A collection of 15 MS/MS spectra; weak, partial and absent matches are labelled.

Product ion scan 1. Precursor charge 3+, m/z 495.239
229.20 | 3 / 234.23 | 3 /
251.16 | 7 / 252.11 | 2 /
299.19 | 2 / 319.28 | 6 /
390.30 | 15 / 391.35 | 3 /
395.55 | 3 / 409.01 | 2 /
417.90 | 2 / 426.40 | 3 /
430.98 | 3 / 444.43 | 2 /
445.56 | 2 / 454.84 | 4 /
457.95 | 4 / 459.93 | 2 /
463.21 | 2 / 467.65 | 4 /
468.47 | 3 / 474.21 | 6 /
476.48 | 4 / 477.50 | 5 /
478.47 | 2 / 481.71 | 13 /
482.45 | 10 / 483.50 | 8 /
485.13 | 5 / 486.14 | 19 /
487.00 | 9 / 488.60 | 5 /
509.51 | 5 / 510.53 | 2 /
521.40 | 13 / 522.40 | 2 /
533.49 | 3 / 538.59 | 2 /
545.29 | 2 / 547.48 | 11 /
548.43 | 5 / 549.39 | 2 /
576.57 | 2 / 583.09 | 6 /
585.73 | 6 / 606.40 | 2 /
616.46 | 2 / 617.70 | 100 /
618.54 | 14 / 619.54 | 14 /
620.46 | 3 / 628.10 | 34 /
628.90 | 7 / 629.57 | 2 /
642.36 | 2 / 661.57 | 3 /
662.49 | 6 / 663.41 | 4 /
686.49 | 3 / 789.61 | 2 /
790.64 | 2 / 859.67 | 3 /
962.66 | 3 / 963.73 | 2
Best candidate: LDPHIEEQMASGR picked at isotope +1 (0.98)
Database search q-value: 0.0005 | Measured neutral mass: 1482.695 Da (M+1 peak)
Peak labels:
ion	m/z
b2	229.20
y3	319.28
y4	390.30
y4 isotope	391.35
b4	463.21
b8++	481.71
y5	521.40
y5 isotope	522.40
b9++	547.48
b11-H2O++	617.70
y11++	628.10
b8	962.66
b8 isotope	963.73

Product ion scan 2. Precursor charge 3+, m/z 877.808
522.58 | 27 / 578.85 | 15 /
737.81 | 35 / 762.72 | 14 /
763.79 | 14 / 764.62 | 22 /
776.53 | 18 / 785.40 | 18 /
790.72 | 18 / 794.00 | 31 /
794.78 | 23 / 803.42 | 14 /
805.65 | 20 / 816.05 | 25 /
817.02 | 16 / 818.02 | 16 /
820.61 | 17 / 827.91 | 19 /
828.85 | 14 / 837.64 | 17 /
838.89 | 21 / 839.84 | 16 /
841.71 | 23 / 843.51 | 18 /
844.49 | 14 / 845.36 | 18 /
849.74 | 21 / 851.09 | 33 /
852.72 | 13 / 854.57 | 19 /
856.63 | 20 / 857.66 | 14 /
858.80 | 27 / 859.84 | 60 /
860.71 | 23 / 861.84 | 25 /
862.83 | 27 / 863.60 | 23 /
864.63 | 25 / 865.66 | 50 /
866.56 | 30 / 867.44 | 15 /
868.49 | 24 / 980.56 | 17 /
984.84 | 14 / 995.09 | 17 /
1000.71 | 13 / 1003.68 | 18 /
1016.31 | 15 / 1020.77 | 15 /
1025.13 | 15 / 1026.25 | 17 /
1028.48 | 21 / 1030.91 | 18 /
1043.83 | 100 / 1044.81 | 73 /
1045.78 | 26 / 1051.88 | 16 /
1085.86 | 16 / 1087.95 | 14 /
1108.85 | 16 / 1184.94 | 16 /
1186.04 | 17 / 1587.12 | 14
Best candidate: unassigned
Measured neutral mass: 2630.402 Da

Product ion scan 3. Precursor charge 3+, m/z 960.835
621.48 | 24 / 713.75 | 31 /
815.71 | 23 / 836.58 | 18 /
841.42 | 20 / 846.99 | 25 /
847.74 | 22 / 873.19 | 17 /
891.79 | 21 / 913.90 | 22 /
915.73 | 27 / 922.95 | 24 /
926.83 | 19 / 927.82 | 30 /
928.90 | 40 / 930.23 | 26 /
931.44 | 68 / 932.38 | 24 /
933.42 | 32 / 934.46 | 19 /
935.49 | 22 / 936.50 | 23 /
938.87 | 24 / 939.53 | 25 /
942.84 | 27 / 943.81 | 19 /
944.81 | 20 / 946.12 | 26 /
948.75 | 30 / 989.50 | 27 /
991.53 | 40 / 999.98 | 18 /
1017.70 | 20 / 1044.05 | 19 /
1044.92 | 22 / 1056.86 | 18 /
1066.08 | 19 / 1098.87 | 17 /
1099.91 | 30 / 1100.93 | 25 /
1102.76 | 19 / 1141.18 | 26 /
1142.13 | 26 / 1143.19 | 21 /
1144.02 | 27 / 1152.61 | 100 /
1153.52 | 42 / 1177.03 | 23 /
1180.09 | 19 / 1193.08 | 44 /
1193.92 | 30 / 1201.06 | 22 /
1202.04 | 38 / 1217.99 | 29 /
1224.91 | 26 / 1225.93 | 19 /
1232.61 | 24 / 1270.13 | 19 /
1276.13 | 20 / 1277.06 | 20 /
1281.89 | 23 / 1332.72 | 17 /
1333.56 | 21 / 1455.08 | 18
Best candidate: unassigned
Measured neutral mass: 2879.483 Da

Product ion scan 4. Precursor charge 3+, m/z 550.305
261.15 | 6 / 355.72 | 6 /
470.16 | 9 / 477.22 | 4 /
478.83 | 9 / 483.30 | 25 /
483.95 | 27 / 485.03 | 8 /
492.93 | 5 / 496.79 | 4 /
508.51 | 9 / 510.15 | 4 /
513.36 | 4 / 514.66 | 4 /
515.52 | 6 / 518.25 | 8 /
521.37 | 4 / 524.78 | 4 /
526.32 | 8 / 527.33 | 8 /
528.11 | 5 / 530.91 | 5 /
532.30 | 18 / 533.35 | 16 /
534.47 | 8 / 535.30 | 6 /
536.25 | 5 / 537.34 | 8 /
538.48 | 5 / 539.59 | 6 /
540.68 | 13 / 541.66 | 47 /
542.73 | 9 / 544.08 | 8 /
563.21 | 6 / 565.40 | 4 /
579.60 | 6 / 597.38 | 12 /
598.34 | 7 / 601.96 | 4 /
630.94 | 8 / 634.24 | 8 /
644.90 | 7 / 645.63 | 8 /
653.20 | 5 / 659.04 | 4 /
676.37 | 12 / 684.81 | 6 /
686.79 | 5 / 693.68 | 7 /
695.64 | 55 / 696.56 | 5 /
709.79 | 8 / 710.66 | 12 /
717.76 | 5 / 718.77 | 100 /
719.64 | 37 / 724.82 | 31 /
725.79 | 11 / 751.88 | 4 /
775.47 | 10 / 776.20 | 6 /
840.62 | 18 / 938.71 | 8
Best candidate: VLFIHTGGLLGMFDK picked at isotope +1 (0.98)
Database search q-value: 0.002 | Measured neutral mass: 1647.893 Da (M+1 peak)
Peak labels:
ion	m/z
b9++	470.16
y4	540.68
y5	597.38
y13-H2O++	709.79
y6	710.66
y13++	718.77
b9	938.71

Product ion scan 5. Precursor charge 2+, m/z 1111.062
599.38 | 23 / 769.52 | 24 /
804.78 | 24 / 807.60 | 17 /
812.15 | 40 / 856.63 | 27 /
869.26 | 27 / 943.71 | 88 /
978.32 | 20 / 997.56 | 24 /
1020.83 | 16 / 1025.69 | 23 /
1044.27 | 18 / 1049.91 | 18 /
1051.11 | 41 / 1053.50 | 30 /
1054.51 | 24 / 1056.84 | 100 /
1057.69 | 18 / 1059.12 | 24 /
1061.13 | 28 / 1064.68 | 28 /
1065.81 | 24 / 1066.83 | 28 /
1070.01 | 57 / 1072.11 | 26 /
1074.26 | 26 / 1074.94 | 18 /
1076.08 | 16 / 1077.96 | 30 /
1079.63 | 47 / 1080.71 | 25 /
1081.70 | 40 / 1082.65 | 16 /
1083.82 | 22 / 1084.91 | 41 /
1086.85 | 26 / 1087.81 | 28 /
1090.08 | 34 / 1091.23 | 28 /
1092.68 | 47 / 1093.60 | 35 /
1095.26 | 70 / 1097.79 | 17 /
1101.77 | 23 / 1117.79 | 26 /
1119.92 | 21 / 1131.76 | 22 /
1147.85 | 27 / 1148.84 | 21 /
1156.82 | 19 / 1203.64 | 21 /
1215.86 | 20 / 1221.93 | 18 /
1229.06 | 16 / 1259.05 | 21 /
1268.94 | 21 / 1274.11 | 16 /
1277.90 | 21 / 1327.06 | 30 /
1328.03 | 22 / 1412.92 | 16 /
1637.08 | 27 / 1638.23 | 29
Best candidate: QVQEVYM[+15.9949]GNVLSSGLGQAPAR picked at isotope +1 (0.45) / none of these (0.55)
Measured neutral mass: 2220.109 Da (M+1 peak)
Peak labels:
ion	m/z
y8	769.52
y9	856.63
y10	943.71
y11	1056.84
y11 isotope	1057.69
p-H2O++	1101.77
b11	1277.90
y14	1327.06
y14 isotope	1328.03
y16	1637.08
y16 isotope	1638.23

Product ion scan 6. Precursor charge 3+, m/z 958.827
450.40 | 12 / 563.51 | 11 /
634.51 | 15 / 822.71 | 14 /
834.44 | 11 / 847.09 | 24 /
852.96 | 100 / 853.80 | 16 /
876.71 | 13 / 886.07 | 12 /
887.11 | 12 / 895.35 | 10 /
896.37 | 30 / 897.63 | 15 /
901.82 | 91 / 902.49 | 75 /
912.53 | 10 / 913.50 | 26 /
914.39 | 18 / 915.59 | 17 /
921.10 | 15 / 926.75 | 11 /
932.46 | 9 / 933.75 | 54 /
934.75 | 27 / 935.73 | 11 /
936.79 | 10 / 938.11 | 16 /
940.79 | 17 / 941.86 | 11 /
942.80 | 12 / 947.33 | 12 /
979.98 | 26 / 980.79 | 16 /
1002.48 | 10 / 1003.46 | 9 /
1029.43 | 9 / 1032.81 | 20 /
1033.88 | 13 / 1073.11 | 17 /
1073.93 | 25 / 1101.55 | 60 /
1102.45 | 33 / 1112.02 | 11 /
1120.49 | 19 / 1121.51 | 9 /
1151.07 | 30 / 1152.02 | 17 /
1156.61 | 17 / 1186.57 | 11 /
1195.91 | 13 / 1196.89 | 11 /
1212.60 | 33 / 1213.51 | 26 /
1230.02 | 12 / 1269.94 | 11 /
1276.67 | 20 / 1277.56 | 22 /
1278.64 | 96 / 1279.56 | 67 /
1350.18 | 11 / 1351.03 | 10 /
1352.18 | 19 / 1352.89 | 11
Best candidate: AVFPSAVGSVGEKPSTYYVGN[+0.9840]QAIQFR picked at isotope +1 (0.70) / AVFPSAVGSVGEKPSTYYVGNQ[+0.9840]AIQFR picked at isotope +1 (0.20)
Measured neutral mass: 2873.459 Da (M+1 peak)
Peak labels (first sequence):
ion	m/z
y3	450.40
y4	563.51
y5	634.51
y24+++	852.96
y15++	887.11
y25+++	901.82
b18++	921.10
y17++	979.98
y18++	1029.43
y19++	1073.11
b12 or y20++	1101.55
b22++	1120.49
y21++	1151.07
y22++	1186.57
b24++	1212.60
y23++	1230.02
b25++	1276.67
y24++	1278.64
b26++	1350.18
y25++	1352.18

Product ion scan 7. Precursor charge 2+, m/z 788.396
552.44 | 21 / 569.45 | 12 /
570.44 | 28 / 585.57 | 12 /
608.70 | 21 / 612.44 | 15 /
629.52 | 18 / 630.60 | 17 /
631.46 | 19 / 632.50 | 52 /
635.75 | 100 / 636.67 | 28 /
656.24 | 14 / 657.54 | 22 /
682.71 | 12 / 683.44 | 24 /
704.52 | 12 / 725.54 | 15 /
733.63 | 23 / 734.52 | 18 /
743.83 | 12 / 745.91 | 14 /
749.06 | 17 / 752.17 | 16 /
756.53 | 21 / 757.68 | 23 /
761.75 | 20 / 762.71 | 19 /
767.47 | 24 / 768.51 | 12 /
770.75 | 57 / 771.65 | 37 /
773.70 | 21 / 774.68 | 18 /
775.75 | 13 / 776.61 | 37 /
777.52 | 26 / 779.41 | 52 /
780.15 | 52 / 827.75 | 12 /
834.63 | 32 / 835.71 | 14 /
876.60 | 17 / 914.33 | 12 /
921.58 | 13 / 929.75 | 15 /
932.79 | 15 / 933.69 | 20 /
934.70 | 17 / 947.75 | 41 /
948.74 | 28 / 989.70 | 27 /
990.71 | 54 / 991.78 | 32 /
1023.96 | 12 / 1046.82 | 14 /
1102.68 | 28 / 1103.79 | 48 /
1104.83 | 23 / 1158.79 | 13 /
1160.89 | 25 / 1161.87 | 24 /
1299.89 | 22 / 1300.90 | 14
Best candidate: MGNINVLTGSN[+0.9840]GEIR (0.35) / none of these (0.65)
Measured neutral mass: 1574.777 Da
Peak labels:
ion	m/z
b6-NH3	612.44
b6	629.52
b7-NH3	725.54
y7	733.63
p-H2O++	779.41
y8	834.63
y8 isotope	835.71
y9	947.75
y9 isotope	948.74
y10	1046.82
b11	1102.68
y11	1160.89

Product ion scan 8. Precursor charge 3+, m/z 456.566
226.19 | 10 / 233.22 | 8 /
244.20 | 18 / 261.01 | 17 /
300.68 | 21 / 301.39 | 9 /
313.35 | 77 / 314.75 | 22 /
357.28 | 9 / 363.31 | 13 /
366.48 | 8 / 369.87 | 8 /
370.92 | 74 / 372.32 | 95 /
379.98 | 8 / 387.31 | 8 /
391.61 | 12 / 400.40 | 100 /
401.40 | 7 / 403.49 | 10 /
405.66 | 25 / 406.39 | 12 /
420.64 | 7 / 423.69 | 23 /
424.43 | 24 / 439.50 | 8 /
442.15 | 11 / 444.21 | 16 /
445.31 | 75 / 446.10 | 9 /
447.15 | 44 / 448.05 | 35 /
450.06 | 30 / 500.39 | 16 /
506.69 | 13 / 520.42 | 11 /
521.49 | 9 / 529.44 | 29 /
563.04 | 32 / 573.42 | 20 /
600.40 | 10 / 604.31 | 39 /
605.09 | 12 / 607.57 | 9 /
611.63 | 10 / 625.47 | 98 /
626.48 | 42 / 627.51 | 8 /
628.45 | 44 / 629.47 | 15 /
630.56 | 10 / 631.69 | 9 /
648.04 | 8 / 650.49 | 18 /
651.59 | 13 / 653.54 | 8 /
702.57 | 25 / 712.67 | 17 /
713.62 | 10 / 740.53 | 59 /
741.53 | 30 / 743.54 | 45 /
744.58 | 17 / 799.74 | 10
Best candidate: DKLN[+0.9840]GVDPYFAK (0.95)
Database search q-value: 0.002 | Measured neutral mass: 1366.676 Da
Peak labels:
ion	m/z
b2	244.20
y5++	313.35
b6++	314.75
b3	357.28
y6++	370.92
b7++	372.32
b5	529.44
y10++	563.04
b11++	611.63
y5	625.47
y5 isotope	626.48
b6	628.45
b6 isotope	629.47
y6	740.53
y6 isotope	741.53
b7	743.54
b7 isotope	744.58

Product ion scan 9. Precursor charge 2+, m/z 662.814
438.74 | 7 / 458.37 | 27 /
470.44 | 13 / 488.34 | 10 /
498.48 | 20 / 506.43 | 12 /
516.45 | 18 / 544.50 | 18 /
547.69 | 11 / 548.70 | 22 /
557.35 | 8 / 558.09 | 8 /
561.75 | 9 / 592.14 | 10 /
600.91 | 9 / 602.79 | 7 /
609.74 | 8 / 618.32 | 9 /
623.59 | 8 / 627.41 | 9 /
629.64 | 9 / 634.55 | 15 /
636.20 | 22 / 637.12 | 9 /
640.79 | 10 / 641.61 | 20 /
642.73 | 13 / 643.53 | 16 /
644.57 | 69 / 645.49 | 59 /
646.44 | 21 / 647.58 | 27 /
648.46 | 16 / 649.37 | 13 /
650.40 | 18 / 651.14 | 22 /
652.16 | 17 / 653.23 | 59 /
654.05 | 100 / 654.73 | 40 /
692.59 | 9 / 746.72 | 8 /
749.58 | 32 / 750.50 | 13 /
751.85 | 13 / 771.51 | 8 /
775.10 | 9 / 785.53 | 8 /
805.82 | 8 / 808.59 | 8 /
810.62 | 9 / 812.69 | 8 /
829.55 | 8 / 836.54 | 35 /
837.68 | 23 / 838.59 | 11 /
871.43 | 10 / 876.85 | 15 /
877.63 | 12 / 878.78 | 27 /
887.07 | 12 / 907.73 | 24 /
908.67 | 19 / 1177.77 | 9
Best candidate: ETGEASGGEFLAR picked at isotope +1 (0.99)
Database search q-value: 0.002 | Measured neutral mass: 1323.613 Da (M+1 peak)
Peak labels:
ion	m/z
b5-H2O	470.44
b5	488.34
y4	506.43
y11++	547.69
b6-H2O	557.35
p-H2O++	653.23
y6	692.59
y7	749.58
y7 isotope	750.50
y8	836.54
y8 isotope	837.68
y9	907.73

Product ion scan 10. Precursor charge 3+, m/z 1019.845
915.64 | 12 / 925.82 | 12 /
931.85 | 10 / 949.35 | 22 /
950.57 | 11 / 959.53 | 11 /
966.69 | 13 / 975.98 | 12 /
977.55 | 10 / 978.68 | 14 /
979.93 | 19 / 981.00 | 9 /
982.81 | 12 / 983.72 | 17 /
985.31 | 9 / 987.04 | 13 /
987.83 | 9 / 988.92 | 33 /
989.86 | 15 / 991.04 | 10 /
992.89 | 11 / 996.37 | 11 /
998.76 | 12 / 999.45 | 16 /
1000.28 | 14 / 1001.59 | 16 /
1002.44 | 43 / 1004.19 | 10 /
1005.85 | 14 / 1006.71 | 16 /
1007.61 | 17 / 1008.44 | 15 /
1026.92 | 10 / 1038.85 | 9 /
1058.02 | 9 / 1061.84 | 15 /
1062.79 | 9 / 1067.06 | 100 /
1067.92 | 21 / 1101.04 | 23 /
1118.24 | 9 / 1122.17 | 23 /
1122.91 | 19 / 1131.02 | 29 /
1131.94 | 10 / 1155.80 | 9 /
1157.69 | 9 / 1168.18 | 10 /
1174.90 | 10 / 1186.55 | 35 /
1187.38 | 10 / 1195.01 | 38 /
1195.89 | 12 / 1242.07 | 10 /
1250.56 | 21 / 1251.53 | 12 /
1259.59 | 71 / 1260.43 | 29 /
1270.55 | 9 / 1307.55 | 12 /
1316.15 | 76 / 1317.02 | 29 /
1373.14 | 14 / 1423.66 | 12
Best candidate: VLTILEQQGVDYETVN[+0.9840]VLDEEHNSGVR (0.55) / VLTILEQQGVDYETVNVLDEEHN[+0.9840]SGVR (0.20) / none of these (0.25)
Positional isomers that this scan does not fully resolve.
Measured neutral mass: 3056.513 Da
Peak labels (first sequence):
ion	m/z
y17++	988.92
y19++	1067.06
y20++ or b20++	1131.02
y21++ or b21++	1195.01
y22++	1259.59
y23++	1316.15

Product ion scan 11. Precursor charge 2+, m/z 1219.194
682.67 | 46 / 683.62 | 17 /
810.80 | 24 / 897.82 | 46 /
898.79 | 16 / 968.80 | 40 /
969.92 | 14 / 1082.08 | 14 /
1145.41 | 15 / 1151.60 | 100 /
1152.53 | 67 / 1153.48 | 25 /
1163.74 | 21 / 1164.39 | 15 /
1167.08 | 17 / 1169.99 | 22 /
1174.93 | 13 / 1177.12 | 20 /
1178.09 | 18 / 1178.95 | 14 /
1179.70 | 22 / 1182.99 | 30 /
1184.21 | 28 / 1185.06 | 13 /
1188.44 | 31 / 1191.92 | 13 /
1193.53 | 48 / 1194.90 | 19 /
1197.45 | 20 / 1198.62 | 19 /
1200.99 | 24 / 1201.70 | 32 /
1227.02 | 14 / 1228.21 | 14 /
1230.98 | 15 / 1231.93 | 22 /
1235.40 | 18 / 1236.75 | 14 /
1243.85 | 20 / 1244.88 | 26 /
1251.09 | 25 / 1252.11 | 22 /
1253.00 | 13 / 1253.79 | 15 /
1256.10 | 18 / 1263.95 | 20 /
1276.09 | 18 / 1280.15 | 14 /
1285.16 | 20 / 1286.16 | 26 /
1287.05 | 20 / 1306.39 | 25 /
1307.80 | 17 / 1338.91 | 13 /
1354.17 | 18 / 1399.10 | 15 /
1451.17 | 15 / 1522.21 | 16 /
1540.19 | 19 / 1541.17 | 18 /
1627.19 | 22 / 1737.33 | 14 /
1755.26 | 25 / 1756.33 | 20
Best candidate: LLQDVLQDLSETLASQPIVVVR picked at isotope +1 (0.70) / none of these (0.30)
Measured neutral mass: 2436.373 Da (M+1 peak)
Peak labels:
ion	m/z
y6 or b6	682.67
y7 or b7	810.80
y8	897.82
y8 isotope	898.79
y9	968.80
y9 isotope	969.92
y11	1182.99
b12-NH3	1338.91
y13	1399.10
b14	1540.19
b14 isotope	1541.17
y15	1627.19
y16	1755.26
y16 isotope	1756.33

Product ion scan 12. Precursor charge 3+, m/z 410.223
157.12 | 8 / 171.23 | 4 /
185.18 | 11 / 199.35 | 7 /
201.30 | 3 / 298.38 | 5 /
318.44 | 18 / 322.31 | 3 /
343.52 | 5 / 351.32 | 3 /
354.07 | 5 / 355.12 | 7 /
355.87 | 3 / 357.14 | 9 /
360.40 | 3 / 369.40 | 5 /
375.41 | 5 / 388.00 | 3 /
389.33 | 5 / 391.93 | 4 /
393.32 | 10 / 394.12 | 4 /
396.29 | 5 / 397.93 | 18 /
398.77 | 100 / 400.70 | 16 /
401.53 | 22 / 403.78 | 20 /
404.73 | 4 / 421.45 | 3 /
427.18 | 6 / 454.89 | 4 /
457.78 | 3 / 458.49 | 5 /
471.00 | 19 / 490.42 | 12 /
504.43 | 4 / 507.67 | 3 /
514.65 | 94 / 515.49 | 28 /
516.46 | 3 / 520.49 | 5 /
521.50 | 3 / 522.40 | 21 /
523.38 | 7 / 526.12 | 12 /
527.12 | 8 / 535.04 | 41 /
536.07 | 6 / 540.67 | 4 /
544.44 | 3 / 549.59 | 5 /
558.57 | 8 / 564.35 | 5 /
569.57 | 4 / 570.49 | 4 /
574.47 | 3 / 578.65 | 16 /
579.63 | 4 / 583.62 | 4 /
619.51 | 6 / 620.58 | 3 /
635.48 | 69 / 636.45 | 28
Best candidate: ASQLHSIDLSR picked at isotope +2 (0.90)
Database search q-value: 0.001 | Measured neutral mass: 1227.647 Da (M+2 peak)
Peak labels:
ion	m/z
y9+++ or y3-H2O	357.14
p-H2O+++	403.78
y8++	471.00
y4	490.42
y9++	535.04
y10++	578.65

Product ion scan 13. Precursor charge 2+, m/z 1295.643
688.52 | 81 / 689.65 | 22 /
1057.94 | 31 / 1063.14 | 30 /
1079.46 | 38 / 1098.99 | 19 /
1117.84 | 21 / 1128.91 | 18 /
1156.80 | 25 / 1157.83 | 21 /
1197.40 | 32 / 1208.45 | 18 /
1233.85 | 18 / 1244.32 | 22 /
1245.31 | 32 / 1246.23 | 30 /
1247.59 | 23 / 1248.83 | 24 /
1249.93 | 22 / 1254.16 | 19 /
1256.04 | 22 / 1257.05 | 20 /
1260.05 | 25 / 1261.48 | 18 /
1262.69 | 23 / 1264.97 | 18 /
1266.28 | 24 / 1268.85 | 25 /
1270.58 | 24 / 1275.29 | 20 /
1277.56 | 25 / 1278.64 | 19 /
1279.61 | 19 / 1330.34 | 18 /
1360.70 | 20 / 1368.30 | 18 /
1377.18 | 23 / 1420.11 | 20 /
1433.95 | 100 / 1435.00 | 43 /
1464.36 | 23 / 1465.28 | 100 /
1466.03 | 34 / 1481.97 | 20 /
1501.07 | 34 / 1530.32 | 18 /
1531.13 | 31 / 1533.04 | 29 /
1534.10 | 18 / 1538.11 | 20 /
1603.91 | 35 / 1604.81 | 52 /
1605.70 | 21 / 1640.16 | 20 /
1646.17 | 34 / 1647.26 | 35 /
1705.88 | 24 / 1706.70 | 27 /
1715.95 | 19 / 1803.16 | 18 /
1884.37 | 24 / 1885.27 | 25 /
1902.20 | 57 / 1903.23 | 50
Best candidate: YAVVPDEAVLVGQMGDASVPDTDIK picked at isotope +1 (0.65) / none of these (0.35)
Measured neutral mass: 2589.271 Da (M+1 peak)
Peak labels:
ion	m/z
y6	688.52
y6 isotope	689.65
b10	1057.94
y21++	1079.46
y11	1117.84
a11 or y22++	1128.91
b11	1156.80
b11 isotope	1157.83
y12	1248.83
y12 isotope	1249.93
y14	1433.95
y14 isotope	1435.00
y15	1533.04
y15 isotope	1534.10
y16	1646.17
y16 isotope	1647.26
b17	1715.95
b18	1803.16
b19	1902.20
b19 isotope	1903.23

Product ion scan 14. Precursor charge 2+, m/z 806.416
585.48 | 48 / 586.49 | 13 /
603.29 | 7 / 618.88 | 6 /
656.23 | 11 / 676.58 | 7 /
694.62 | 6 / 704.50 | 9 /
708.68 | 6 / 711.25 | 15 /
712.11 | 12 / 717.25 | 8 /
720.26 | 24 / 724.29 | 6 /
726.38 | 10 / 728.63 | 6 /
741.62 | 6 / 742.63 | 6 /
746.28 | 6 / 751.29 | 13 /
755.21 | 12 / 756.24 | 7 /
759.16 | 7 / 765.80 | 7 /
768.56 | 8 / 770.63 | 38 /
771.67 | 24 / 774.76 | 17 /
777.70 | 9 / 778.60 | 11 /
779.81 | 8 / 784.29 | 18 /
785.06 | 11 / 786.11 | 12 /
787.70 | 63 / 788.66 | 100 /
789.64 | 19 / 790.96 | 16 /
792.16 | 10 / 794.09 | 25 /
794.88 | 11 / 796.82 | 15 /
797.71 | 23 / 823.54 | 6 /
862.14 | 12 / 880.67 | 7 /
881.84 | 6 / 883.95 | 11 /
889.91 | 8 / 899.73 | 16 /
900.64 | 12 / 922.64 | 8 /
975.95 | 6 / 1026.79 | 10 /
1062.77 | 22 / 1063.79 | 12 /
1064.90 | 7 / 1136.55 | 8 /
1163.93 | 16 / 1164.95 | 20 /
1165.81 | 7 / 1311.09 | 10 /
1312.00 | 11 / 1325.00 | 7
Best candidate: TAQFTYEGKPAELR picked at isotope +1 (0.99)
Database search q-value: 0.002 | Measured neutral mass: 1610.817 Da (M+1 peak)
Peak labels:
ion	m/z
y5	585.48
y5 isotope	586.49
y11++	656.23
b6-H2O	694.62
y12++	720.26
y7	770.63
y7 isotope	771.67
b7-H2O	823.54
b8-H2O	880.67
y8	899.73
b9	1026.79
y9	1062.77
y9 isotope	1063.79
y10	1163.93
y11	1311.09

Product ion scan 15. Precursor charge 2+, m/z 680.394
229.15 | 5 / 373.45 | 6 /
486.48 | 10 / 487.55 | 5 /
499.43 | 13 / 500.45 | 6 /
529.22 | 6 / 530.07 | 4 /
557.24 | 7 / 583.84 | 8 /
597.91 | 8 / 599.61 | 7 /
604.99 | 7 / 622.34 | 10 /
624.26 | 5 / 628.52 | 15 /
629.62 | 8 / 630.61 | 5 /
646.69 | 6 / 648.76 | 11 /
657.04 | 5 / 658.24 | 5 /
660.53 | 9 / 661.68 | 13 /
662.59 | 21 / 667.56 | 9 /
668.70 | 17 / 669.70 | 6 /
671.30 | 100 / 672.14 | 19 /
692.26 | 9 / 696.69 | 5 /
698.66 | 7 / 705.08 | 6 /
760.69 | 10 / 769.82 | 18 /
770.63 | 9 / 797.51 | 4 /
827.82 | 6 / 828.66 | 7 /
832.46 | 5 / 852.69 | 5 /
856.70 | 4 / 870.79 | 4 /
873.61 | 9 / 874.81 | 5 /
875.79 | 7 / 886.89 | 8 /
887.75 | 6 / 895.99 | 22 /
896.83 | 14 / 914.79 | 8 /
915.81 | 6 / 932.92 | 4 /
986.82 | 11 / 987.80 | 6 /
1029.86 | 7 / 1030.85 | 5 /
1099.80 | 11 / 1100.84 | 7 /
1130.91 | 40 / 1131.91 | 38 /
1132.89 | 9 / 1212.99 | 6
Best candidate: VETDSEVLLIIK picked at isotope +1 (0.99)
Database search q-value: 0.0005 | Measured neutral mass: 1358.773 Da (M+1 peak)
Peak labels:
ion	m/z
b2	229.15
y3	373.45
y4	486.48
y5	599.61
b6	661.68
p-H2O++	671.30
y6	698.66
b7	760.69
y7	827.82
b8	873.61
y8	914.79
y8 isotope	915.81
b9	986.82
b9 isotope	987.80
y9	1029.86
y9 isotope	1030.85
b10	1099.80
b10 isotope	1100.84
y10	1130.91
b11	1212.99

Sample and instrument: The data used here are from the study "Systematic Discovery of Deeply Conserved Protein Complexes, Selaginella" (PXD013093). This sample is of Selaginella moellendorffii origin. Proteolysis was carried out with trypsin. Instrument for these spectra: Orbitrap Fusion Lumos. Fragments were measured at unit resolution, so match them within 0.5 m/z.